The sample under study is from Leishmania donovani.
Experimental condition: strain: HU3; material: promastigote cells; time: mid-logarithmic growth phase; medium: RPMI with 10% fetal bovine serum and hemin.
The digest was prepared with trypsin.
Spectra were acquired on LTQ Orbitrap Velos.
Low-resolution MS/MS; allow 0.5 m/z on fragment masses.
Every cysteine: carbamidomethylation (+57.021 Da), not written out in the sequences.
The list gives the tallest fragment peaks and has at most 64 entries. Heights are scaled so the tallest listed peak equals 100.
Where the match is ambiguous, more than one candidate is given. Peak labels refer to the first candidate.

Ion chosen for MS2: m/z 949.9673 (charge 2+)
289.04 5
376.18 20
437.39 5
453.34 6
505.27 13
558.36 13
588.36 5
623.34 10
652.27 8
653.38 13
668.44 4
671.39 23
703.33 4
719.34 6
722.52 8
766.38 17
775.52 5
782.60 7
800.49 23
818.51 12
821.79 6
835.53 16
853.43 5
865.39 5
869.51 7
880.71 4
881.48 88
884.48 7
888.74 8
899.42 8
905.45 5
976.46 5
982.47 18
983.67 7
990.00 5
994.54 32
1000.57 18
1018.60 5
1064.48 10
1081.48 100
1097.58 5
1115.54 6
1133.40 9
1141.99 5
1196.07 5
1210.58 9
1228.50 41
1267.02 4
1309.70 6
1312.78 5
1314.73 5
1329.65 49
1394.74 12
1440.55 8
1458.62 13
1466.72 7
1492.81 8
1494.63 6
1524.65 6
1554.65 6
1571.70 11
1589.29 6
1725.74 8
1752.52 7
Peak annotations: y2 = 289.04, y3 = 376.18, y4 = 505.27, y5 = 652.27, y6 = 766.38, y7 = 881.48, y8 = 994.54, y9 = 1081.48, y10 = 1228.50, y11 = 1329.65, y12 = 1458.62, y13 = 1571.70, b6 = 671.39, b7 = 818.51, b8 = 905.45, b9 = 1018.60, b12 = 1394.74, y8-18 = 976.46, y9-17 = 1064.48, y10-18 = 1210.58, y13-17 = 1554.65, b6-18 = 653.38, b7-18 = 800.49, b9-18 = 1000.57, b10-18 = 1115.54
Assignment: VVELETFSIDNFESNR, 99%
Molecular formula: C83H127N21O30
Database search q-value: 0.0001
Order taken from the database: V1-E3, N15-R16